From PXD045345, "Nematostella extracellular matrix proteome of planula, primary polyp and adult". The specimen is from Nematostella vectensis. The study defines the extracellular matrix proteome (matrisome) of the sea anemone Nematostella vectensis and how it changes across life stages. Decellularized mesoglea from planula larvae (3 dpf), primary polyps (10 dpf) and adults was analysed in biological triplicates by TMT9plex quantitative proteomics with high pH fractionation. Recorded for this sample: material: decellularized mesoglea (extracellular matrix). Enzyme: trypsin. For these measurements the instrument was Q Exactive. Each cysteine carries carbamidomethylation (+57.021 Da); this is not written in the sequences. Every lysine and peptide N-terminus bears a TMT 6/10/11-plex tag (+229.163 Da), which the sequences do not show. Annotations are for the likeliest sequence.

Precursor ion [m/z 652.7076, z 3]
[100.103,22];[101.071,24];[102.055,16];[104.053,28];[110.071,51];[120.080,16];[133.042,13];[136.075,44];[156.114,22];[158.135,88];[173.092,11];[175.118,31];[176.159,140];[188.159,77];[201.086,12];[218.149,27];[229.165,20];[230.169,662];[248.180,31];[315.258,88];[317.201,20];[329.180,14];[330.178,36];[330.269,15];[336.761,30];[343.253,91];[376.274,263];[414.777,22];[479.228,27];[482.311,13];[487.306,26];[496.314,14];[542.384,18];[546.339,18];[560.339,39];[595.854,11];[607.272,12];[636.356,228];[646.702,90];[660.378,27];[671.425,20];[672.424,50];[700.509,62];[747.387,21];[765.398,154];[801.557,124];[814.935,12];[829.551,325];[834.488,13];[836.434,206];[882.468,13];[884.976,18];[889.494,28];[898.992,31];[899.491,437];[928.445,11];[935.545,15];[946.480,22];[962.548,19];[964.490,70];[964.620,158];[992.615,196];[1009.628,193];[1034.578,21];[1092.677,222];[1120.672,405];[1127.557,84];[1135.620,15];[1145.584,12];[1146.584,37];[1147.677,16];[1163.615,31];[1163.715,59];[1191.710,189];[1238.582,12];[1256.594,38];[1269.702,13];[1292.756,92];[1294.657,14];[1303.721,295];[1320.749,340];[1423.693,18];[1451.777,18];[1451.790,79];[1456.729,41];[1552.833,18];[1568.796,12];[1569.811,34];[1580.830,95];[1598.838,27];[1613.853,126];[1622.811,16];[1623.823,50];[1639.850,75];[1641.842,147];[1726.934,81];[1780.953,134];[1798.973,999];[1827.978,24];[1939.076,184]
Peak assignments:
intact tag: 230.169
b5: 1120.672
b7: 1320.749
b3: 829.551
b7-NH3: 1303.721
y1: 376.274
y3: 636.356
a5: 1092.677
y5: 836.434
b4: 992.615
b6: 1191.710
a4: 964.620
y4: 765.398
y9: 1613.853
a3: 801.557
b9: 1580.830
a7: 1292.756
b1: 343.253
precursor-H2O(3+): 646.702
a1: 315.258
y7: 1127.557
b8: 1451.790
y6: 964.490
b2: 700.509
a6: 1163.715
immonium Y: 136.075
y8: 1256.594
immonium M: 104.053
y2-H2O: 487.306
immonium Q: 101.071
y6-H2O: 946.480
y4-H2O: 747.387
a9: 1552.833
immonium E: 102.055
int. AE: 201.086
y8-H2O: 1238.582
int. AE-CO: 173.092
Assignment: IKEYQAEMEK (near certain)
PTMs: only the fixed ones
Molecular formula: C79[13C]12H149N16[15N]3O25S
Precursor error: +0.2 ppm
Share of listed intensity explained: 57%
Taxon: Nematostella vectensis
Stretches of unproven order: none